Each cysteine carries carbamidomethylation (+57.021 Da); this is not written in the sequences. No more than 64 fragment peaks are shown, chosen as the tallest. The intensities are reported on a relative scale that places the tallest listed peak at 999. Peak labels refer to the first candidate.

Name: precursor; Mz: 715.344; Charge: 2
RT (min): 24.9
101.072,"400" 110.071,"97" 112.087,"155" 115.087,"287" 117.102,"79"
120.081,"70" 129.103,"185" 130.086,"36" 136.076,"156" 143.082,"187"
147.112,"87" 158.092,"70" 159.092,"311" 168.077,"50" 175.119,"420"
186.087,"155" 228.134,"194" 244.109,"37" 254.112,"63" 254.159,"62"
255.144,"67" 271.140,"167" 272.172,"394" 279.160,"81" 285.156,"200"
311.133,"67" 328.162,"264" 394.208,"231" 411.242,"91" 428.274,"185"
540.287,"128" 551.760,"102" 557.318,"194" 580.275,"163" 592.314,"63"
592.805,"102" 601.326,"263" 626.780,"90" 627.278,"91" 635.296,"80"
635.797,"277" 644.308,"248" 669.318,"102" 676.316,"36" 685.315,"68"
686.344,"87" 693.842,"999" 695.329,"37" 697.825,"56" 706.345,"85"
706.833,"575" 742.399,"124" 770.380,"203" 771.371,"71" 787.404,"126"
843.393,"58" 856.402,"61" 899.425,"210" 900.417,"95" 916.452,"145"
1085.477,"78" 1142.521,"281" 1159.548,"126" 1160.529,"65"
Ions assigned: y1 +R 175.119, y2 +P 272.172, y3 +R 428.274, y4 +E 557.318, y6 +TE 787.404, y6++ 394.208, y7 +E 916.452, y8++ +W 551.760, y9 +G 1159.548, y9++ 580.275, y10++ +Q 644.308, b1 +[Carbamyl]-V 143.082, b2 +Q 271.140, b3 +G 328.162, y1-NH3 158.092, y2-H2O 254.159, y2-NH3 255.144, y3-NH3 411.242, y4-NH3 540.287, y6-NH3 770.380, y7-NH3 899.425, y9-NH3 1142.521, y10-H2O++ 635.296, y10-NH3++ 635.797, b2-NH3 254.112, b3-NH3 311.133, a1 115.087, p-H2O++ 706.345, p-NH3++ 706.833, int(QG) 186.087, int(GW) 244.109, imm(Q) 101.072, imm(R-NH3) 112.087, imm(W) 159.092
Rank 1: [Carbamyl]-VQGWETEERPR [0.99]
Calculated monoisotopic mass: 1428.6746 Da; Matched intensity: 63%; Bonds covered: 9 of 10; Protein match: Peroxiredoxin-4 (PRDX4, Q13162); Protein positions: 35-45; Organism: Homo sapiens; Residues the ladder does not order: T6-E7

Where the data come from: Species of origin: Homo sapiens. Sample details: material: lung tissue; clinical group: lung squamous cell carcinoma tumor; method: label-free LC-MS/MS, Q Exactive, basic reversed-phase fractionation; fraction: bRPLC fraction 12. Precursors were fragmented using HCD.